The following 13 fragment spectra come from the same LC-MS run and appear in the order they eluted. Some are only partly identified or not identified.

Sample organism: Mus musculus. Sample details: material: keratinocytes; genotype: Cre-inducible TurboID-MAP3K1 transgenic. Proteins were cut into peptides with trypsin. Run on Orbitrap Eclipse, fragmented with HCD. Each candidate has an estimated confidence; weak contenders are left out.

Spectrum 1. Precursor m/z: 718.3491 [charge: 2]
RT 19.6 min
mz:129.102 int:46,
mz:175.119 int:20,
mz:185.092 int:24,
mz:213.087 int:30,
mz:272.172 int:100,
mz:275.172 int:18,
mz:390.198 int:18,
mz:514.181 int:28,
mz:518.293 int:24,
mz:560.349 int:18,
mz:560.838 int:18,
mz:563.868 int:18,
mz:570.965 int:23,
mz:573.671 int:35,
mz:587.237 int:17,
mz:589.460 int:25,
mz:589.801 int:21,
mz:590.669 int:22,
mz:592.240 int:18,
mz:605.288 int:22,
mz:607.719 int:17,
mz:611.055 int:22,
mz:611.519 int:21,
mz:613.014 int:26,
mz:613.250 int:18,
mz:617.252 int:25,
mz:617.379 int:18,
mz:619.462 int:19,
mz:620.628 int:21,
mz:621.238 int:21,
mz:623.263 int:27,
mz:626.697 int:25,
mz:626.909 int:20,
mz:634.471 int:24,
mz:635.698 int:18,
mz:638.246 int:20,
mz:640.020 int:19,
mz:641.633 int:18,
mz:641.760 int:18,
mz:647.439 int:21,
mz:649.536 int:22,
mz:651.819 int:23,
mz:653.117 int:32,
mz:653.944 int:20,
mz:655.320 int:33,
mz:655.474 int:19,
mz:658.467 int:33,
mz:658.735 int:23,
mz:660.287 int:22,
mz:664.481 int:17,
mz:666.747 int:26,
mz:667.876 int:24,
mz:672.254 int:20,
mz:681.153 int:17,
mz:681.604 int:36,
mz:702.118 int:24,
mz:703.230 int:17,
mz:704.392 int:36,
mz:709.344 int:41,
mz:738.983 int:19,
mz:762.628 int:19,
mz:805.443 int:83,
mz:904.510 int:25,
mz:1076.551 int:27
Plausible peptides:
  ETEGDVTSVKD(cam)AK - 45%
Fragment matches: [(390.198, "y3"), (518.293, "y4"), (704.392, "y6"), (805.443, "y7"), (904.510, "y8"), (1076.551, "y10"), (129.102, "y1-H2O"), (213.087, "b2-H2O"), (514.181, "b5-H2O"), (613.250, "b6-H2O"), (709.344, "p-H2O^2+")]

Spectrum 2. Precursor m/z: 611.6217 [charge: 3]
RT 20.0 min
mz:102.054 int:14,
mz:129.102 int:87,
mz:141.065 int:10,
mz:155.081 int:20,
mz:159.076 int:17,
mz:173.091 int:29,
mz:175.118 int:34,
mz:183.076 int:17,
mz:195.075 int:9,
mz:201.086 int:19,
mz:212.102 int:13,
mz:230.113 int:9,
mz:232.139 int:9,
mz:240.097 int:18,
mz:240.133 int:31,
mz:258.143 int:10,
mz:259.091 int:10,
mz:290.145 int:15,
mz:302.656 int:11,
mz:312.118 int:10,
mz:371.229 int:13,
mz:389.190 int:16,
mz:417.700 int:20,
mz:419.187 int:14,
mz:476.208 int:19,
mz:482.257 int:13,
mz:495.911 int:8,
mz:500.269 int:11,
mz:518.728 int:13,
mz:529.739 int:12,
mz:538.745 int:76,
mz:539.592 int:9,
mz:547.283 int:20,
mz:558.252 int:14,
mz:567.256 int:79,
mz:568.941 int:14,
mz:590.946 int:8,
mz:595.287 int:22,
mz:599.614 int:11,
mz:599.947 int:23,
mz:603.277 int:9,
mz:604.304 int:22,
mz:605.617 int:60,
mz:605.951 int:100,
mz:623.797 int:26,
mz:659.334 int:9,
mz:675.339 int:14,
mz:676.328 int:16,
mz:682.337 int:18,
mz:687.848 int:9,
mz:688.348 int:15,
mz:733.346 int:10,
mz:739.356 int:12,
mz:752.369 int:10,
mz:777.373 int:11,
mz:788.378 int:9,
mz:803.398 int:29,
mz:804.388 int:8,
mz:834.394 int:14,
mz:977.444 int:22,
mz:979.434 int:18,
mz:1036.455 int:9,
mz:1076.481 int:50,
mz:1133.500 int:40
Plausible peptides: no reliable match

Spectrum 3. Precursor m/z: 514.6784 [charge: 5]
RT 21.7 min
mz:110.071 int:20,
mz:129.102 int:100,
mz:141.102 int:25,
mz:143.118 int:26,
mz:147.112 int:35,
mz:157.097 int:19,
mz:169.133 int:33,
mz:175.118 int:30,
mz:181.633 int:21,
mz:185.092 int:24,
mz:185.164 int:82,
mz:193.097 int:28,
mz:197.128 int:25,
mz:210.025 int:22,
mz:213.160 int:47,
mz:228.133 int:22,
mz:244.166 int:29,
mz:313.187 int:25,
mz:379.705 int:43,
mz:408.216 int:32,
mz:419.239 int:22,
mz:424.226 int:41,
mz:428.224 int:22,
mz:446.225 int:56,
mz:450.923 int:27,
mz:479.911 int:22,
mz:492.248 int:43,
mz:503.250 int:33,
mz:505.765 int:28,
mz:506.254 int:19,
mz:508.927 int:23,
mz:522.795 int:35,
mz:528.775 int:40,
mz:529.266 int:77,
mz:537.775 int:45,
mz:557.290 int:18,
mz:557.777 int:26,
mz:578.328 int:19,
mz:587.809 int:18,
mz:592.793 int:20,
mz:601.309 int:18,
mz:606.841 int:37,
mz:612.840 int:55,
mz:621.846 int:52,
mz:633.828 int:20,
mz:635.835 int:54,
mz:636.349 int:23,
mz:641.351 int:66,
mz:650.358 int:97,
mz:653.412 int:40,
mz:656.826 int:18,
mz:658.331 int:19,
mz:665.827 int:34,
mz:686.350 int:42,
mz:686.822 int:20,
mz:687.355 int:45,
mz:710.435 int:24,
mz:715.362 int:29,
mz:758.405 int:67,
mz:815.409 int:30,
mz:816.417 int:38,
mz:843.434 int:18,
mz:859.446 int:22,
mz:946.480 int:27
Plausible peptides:
  KKE(cam)QKPFTPASPVQSTPSKPSDK - 10%
  (cam)-KKEQKPFTPASPVQSTPSKPSDK - 10%
  KK(cam)EQKPFTPASPVQSTPSKPSDK - 5%
  KKEQK(cam)PFTPASPVQSTPSKPSDK - 5%
Fragment matches (first sequence): [(147.112, "y1"), (446.225, "y4"), (758.405, "y7"), (379.705, "y7^2+"), (859.446, "y8"), (946.480, "y9"), (537.775, "y10^2+"), (635.835, "y12^2+"), (424.226, "y12^3+"), (129.102, "b2^2+"), (522.795, "b8^2+"), (606.841, "b10^2+"), (650.358, "b11^2+"), (557.290, "y5-NH3"), (528.775, "y10-H2O^2+"), (529.266, "y10-NH3^2+"), (641.351, "b11-H2O^2+"), (313.187, "int PSK")]

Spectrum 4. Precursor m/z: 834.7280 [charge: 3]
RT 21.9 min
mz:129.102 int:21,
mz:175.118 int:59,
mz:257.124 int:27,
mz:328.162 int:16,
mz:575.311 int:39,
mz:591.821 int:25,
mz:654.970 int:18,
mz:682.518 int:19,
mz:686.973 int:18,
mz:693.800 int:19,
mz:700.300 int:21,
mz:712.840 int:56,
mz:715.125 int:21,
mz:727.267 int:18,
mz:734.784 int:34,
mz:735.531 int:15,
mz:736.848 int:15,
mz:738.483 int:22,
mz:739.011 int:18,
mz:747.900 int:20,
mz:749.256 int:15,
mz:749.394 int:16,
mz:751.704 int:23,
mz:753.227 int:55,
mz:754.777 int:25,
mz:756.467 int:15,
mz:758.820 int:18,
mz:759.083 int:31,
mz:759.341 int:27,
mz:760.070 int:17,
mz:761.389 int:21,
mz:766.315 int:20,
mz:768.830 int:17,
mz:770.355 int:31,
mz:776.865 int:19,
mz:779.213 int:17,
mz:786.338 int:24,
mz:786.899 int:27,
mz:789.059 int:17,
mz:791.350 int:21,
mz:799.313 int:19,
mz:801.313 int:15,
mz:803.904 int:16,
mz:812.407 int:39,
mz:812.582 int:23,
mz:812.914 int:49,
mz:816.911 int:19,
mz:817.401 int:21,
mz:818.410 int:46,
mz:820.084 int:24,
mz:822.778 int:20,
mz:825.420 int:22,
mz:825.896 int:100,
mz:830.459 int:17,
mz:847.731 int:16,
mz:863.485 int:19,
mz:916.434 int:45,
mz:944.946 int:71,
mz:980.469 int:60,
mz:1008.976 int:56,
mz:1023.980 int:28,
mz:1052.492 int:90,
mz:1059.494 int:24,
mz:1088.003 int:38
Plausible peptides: not identified

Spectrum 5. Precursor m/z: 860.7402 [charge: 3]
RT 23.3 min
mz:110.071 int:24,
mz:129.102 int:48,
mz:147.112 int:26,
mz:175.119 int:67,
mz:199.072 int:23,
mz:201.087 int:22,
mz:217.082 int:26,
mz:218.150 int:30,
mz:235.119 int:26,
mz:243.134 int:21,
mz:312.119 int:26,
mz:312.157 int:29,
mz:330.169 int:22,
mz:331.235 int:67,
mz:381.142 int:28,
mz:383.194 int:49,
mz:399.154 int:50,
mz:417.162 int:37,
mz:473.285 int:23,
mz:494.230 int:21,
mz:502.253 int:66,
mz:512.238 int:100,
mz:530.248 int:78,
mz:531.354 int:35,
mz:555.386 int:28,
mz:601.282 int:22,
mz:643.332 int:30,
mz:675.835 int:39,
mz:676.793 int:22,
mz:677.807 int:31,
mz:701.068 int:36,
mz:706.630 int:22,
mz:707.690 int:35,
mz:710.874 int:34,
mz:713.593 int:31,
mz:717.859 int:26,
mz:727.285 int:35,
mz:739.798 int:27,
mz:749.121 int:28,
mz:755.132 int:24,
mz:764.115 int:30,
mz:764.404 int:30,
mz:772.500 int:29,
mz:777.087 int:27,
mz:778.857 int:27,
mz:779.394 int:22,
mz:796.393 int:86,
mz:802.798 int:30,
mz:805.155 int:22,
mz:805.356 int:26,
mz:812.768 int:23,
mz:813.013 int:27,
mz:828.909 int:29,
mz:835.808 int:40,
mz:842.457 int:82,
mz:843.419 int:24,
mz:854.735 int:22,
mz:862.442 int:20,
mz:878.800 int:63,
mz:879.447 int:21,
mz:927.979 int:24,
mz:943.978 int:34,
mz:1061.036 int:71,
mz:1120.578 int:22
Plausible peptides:
  ESQDPHSIHDKE(cam)LQDQEFGKR - 15%
  ESQDPHSIH(cam)DKELQDQEFGKR - 10%
  ESQDPHSIHD(cam)KELQDQEFGKR - 5%
  ESQDPHSIHDK(cam)ELQDQEFGKR - 5%
Fragment matches (first sequence): [(175.119, "y1"), (764.404, "y6"), (879.447, "y7"), (1120.578, "y9"), (717.859, "y11^2+"), (943.978, "y15^2+"), (1061.036, "y17^2+"), (217.082, "b2"), (199.072, "b2-H2O"), (778.857, "b13-NH3^2+"), (854.735, "p-H2O^3+"), (110.071, "imm. H")]

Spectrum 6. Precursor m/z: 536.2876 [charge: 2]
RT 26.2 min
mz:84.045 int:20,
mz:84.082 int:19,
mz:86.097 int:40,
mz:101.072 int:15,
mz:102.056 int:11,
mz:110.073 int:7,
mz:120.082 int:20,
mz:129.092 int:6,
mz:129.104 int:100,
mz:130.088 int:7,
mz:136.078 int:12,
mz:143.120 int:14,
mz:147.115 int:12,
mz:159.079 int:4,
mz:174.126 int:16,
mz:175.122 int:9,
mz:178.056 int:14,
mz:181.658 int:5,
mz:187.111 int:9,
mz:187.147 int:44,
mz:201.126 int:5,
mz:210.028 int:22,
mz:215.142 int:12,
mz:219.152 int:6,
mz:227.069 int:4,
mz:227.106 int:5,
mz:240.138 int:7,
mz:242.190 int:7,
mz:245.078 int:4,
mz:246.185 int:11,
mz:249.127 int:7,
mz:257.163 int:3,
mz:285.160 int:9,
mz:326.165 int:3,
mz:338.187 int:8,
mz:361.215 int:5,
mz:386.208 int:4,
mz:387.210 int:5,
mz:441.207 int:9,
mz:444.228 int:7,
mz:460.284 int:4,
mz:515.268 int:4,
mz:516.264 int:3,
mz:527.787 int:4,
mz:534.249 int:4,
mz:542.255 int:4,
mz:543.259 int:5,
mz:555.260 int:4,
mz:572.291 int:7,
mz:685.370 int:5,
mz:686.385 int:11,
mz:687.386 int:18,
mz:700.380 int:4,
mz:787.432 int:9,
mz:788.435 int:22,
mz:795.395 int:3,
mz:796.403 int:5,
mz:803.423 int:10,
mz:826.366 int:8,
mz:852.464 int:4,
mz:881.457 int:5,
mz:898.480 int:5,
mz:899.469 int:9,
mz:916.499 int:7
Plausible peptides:
  (cam)-VQTPEVDVK - 75%
Fragment matches: [(147.115, "y1"), (246.185, "y2"), (361.215, "y3"), (460.284, "y4"), (686.385, "y6"), (787.432, "y7"), (285.160, "b2"), (386.208, "b3"), (130.088, "y1-NH3"), (129.104, "a1"), (257.163, "a2"), (527.787, "p-NH3^2+"), (441.207, "int PEVD"), (84.045, "imm. E-H2O"), (84.082, "imm. K-NH3"), (101.072, "imm. Q"), (102.056, "imm. E")]

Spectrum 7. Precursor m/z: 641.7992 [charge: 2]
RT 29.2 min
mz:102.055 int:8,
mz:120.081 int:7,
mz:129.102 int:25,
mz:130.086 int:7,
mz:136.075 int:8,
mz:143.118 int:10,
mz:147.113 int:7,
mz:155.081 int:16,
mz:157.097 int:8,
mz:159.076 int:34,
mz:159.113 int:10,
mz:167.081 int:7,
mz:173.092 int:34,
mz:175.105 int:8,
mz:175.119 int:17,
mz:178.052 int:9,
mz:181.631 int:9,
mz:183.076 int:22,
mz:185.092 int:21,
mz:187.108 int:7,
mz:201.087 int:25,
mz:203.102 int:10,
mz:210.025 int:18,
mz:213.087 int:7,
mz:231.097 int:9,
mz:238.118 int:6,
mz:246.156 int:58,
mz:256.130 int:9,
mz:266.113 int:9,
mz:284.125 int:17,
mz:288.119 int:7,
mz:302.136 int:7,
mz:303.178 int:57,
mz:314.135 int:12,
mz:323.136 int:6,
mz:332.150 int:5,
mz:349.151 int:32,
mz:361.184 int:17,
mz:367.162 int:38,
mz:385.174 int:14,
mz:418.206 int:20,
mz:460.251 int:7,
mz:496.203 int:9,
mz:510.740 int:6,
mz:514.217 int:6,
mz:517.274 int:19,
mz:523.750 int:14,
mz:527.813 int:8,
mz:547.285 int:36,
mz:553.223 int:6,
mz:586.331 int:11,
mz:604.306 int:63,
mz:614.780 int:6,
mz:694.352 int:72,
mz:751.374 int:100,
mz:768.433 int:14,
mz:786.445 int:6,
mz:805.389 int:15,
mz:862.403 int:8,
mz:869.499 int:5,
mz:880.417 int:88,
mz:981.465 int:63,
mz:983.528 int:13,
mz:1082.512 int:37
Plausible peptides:
  EATTEFSVD(cam)AR - 65%
Fragment matches: [(175.119, "y1"), (246.156, "y2"), (418.206, "y3"), (517.274, "y4"), (604.306, "y5"), (751.374, "y6"), (880.417, "y7"), (981.465, "y8"), (1082.512, "y9"), (201.087, "b2"), (302.136, "b3"), (862.403, "y7-H2O"), (183.076, "b2-H2O"), (284.125, "b3-H2O"), (385.174, "b4-H2O"), (514.217, "b5-H2O"), (102.055, "a1"), (173.092, "a2"), (159.113, "int SV-CO"), (185.092, "int TT-H2O"), (187.108, "int SV"), (203.102, "int TT"), (213.087, "int TE-H2O"), (231.097, "int TE"), (120.081, "imm. F")]

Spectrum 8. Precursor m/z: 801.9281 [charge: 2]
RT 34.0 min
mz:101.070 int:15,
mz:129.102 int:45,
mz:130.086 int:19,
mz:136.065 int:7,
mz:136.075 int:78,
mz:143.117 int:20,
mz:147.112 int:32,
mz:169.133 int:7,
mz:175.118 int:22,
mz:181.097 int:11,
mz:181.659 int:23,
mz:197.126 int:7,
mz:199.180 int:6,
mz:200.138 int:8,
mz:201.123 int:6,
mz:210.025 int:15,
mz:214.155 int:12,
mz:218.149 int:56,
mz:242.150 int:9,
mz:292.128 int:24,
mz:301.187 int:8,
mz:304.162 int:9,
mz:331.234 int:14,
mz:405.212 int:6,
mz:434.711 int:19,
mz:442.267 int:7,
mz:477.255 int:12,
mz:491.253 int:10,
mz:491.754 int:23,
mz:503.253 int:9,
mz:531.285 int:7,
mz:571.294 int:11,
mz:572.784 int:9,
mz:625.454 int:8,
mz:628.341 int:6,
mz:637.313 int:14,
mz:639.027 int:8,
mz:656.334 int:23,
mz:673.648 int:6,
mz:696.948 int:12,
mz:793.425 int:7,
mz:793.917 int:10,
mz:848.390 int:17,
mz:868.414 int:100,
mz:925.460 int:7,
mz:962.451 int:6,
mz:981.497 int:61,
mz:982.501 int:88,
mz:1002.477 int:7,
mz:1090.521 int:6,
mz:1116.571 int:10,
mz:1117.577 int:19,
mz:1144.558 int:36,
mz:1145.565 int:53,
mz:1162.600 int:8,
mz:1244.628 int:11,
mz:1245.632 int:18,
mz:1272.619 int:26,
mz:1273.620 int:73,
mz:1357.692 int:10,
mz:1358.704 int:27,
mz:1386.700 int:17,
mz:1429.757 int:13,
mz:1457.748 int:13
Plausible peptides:
  (cam)-LAREEPDIYQIAK - 30%
  LAREE(cam)PDIYQIAK - 20%
  LARE(cam)EPDIYQIAK - 15%
Fragment matches (first sequence): [(147.112, "y1"), (218.149, "y2"), (331.234, "y3"), (242.150, "b2"), (656.334, "b5"), (868.414, "b7"), (434.711, "b7^2+"), (981.497, "b8"), (491.253, "b8^2+"), (1144.558, "b9"), (572.784, "b9^2+"), (1272.619, "b10"), (129.102, "y1-H2O"), (130.086, "y1-NH3"), (200.138, "y2-H2O"), (201.123, "y2-NH3"), (442.267, "y4-NH3"), (143.117, "a1"), (214.155, "a2"), (628.341, "a5"), (1116.571, "a9"), (1244.628, "a10"), (292.128, "int YQ"), (405.212, "int IYQ"), (101.070, "imm. Q"), (136.075, "imm. Y")]

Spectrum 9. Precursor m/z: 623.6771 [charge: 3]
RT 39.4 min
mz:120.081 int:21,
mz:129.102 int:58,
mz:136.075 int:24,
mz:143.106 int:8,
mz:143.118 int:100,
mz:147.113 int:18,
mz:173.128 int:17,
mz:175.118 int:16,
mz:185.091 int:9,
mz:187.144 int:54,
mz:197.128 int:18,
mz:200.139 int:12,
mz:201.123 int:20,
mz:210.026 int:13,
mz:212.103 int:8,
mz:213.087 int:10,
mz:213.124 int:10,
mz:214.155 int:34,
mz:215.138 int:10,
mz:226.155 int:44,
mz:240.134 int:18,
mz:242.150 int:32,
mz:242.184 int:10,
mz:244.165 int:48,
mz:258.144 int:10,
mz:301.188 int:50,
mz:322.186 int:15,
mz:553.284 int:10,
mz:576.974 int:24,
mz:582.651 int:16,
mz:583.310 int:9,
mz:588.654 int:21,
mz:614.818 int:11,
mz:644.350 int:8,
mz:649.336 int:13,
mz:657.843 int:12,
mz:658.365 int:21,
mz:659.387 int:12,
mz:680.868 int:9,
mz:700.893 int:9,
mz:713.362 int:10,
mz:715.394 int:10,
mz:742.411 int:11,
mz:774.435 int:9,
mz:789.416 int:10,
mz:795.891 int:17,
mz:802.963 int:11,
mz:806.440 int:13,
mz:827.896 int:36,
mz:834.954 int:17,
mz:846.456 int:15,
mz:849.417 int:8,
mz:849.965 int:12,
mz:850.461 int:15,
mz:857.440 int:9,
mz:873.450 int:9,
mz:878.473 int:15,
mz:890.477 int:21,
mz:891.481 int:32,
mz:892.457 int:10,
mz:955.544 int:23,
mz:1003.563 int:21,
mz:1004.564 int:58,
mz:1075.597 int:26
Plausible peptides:
  LSGPNLK(cam)M(ox)PSLEVSVPK - 65%
  LSGPNLKM(ox)PSLE(cam)VSVPK - 5%
Fragment matches (first sequence): [(147.113, "y1"), (244.165, "y2"), (955.544, "y9"), (644.350, "y11^2+"), (700.893, "y12^2+"), (806.440, "y14^2+"), (834.954, "y15^2+"), (878.473, "y16^2+"), (201.123, "b2"), (258.144, "b3"), (129.102, "y1-H2O"), (226.155, "y2-H2O"), (240.134, "b3-H2O"), (173.128, "a2")]

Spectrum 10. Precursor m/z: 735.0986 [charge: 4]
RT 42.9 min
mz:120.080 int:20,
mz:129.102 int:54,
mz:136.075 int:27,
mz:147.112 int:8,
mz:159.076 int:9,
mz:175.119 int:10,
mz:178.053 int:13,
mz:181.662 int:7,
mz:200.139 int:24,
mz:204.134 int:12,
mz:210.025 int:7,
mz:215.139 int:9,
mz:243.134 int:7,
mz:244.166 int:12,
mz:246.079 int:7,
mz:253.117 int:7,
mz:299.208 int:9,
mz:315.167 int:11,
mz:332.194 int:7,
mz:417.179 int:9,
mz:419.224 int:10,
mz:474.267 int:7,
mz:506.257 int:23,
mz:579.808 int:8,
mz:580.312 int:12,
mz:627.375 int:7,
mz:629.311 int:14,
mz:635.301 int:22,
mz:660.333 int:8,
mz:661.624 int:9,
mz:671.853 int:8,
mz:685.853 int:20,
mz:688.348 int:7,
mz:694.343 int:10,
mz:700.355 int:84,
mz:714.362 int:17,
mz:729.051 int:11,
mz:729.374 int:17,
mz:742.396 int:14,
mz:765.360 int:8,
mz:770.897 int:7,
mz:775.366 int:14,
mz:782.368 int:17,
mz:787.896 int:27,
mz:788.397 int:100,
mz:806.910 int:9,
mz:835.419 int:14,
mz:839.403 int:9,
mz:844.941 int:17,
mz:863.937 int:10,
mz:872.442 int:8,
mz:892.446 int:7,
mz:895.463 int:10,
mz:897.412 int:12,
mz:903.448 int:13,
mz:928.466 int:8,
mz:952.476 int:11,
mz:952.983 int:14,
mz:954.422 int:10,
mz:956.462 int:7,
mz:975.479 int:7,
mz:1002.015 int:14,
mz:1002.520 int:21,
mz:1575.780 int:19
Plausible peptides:
  LEKEIETYHNLLEGGQED(cam)FESSGAGK - 45%
  LEKEIETYHNLLE(cam)GGQEDFESSGAGK - 10%
  LEKEIETYH(cam)NLLEGGQEDFESSGAGK - 10%
Fragment matches (first sequence): [(147.112, "y1"), (204.134, "y2"), (332.194, "y4"), (419.224, "y5"), (506.257, "y6"), (635.301, "y7"), (782.368, "y8"), (954.422, "y9"), (243.134, "b2"), (742.396, "b6"), (629.311, "b10^2+"), (685.853, "b11^2+"), (806.910, "b13^2+"), (835.419, "b14^2+"), (863.937, "b15^2+"), (129.102, "y1-H2O"), (315.167, "y4-NH3"), (215.139, "a2"), (120.080, "imm. F"), (136.075, "imm. Y")]

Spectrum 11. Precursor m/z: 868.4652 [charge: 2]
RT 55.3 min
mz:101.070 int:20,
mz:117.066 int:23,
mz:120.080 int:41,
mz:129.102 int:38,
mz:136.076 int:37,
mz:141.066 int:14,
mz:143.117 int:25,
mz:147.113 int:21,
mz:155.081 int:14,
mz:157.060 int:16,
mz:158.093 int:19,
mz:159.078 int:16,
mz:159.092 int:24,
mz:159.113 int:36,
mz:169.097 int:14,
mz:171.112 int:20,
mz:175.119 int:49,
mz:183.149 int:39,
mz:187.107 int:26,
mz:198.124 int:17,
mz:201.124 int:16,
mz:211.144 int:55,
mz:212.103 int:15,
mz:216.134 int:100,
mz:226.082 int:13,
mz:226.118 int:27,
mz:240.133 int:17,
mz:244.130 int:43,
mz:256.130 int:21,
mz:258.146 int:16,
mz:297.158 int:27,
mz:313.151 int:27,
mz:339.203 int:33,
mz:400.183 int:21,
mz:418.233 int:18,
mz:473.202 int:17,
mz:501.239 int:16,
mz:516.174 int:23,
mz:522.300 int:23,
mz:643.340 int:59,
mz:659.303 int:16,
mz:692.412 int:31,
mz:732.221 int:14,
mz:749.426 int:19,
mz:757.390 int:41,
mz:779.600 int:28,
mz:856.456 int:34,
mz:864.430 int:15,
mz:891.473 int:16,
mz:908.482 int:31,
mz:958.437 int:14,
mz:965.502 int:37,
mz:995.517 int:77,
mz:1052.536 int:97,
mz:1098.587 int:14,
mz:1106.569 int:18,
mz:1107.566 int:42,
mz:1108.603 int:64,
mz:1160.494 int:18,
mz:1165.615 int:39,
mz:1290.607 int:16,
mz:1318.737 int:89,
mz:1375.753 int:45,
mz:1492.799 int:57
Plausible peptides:
  (cam)-SVSSPLLSTDAVSFLR - 65%
Fragment matches: [(175.119, "y1"), (522.300, "y4"), (692.412, "y6"), (908.482, "y8"), (995.517, "y9"), (1108.603, "y10"), (1318.737, "y12"), (1492.799, "y14"), (244.130, "b2"), (158.093, "y1-NH3"), (226.118, "b2-H2O"), (313.151, "b3-H2O"), (400.183, "b4-H2O"), (117.066, "a1"), (216.134, "a2"), (240.133, "int AVS-H2O"), (258.146, "int AVS"), (120.080, "imm. F")]

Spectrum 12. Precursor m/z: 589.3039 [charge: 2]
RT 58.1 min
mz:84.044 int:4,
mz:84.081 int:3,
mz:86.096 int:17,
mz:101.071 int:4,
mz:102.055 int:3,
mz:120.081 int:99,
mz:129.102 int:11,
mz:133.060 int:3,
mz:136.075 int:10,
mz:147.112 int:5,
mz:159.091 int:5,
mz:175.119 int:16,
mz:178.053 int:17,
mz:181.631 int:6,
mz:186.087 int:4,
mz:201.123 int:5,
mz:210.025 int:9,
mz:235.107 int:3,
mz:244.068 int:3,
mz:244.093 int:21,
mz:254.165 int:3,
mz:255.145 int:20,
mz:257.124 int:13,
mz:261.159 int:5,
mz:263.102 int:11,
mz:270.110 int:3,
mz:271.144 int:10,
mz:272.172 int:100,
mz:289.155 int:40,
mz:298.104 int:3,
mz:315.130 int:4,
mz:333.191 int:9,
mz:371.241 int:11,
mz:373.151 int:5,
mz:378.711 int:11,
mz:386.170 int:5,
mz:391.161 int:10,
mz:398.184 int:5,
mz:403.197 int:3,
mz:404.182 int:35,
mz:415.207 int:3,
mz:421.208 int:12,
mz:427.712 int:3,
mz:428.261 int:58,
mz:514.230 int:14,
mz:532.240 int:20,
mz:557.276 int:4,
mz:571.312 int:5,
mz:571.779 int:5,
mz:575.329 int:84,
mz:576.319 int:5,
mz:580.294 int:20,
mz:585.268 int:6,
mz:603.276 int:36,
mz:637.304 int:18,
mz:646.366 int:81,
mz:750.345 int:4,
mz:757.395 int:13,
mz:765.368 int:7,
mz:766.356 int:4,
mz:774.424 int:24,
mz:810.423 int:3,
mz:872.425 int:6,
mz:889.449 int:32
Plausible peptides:
  (fo)-LFDQAFGVPR - 90%
Molecular formula: C55H80N14O15
Fragment matches: [(175.119, "y1"), (272.172, "y2"), (371.241, "y3"), (428.261, "y4"), (575.329, "y5"), (646.366, "y6"), (774.424, "y7"), (889.449, "y8"), (289.155, "b2"), (404.182, "b3"), (532.240, "b4"), (603.276, "b5"), (750.345, "b6"), (255.145, "y2-NH3"), (757.395, "y7-NH3"), (872.425, "y8-NH3"), (271.144, "b2-H2O"), (386.170, "b3-H2O"), (514.230, "b4-H2O"), (585.268, "b5-H2O"), (261.159, "a2"), (580.294, "p-H2O^2+"), (235.107, "int FD-CO"), (244.093, "int DQ"), (263.102, "int FD"), (315.130, "int DQA"), (391.161, "int FDQ"), (84.044, "imm. Q-NH3"), (86.096, "imm. L/I"), (101.071, "imm. Q"), (120.081, "imm. F")]

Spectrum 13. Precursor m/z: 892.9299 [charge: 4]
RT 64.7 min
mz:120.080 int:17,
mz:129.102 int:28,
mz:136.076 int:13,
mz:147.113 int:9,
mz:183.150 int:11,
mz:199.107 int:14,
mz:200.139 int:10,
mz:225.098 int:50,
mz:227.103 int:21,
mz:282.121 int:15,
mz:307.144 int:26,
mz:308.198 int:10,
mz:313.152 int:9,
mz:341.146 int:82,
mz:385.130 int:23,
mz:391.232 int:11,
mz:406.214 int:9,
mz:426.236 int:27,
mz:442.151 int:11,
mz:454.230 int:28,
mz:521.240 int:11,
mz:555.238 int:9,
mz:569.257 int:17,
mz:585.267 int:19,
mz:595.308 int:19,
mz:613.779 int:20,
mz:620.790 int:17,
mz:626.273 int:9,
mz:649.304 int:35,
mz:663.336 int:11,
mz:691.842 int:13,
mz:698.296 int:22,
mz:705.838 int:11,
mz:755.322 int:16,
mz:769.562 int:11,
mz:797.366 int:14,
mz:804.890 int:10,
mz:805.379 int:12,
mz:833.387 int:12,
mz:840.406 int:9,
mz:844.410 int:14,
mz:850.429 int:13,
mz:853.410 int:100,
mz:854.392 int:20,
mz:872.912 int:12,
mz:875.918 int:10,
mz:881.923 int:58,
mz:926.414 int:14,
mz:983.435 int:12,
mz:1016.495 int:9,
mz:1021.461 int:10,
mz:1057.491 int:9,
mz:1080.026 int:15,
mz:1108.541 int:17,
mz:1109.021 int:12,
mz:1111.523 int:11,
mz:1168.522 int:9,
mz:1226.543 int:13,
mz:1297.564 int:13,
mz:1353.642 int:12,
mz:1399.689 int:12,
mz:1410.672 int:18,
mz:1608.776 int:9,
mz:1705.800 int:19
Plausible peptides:
  SH(cam)C(cam)IAEVEKDAIPENLPPLTADFAEDKDVC(cam)K - 25%
  SHC(cam)IAEVEKDAIPE(cam)NLPPLTADFAEDKDVC(cam)K - 5%
Fragment matches (first sequence): [(147.113, "y1"), (307.144, "y2"), (406.214, "y3"), (521.240, "y4"), (1608.776, "y14"), (804.890, "y14^2+"), (1705.800, "y15"), (853.410, "y15^2+"), (1080.026, "y19^2+"), (282.121, "b2"), (442.151, "b3"), (555.238, "b4"), (626.273, "b5"), (755.322, "b6"), (854.392, "b7"), (983.435, "b8"), (1111.523, "b9"), (1226.543, "b10"), (613.779, "b10^2+"), (1297.564, "b11"), (649.304, "b11^2+"), (1410.672, "b12"), (705.838, "b12^2+"), (875.918, "b15^2+"), (129.102, "y1-H2O"), (844.410, "y15-H2O^2+"), (308.198, "int LPP"), (341.146, "int PEN"), (454.230, "int IPEN"), (595.308, "int PPLTAD"), (120.080, "imm. F")]